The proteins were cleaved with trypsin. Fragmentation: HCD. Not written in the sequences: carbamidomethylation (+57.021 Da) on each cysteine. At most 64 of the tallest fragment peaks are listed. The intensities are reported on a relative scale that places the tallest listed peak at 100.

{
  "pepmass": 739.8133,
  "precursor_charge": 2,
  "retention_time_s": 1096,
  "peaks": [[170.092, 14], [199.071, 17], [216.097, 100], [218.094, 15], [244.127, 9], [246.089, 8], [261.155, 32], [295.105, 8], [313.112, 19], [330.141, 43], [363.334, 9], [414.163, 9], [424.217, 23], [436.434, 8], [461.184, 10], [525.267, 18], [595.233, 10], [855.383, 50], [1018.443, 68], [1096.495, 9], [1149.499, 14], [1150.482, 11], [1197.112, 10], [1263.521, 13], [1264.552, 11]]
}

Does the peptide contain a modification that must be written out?
No, there is none to report.

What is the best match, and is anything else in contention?
TNNMYDTNTYNK (99%)

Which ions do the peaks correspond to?
216.10 b2, 1018.44 y8, 855.38 y7, 330.14 b3, 261.16 y2, 424.22 y3, 313.11 b3-NH3, 525.27 y4, 199.07 b2-NH3, 218.09 int NM-CO, 1149.50 y9, 1263.52 y10, 461.18 b4, 244.13 y2-NH3, 246.09 int NM

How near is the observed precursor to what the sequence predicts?
Computed m/z 739.8145, giving -1.6 ppm error.

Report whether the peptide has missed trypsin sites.
No.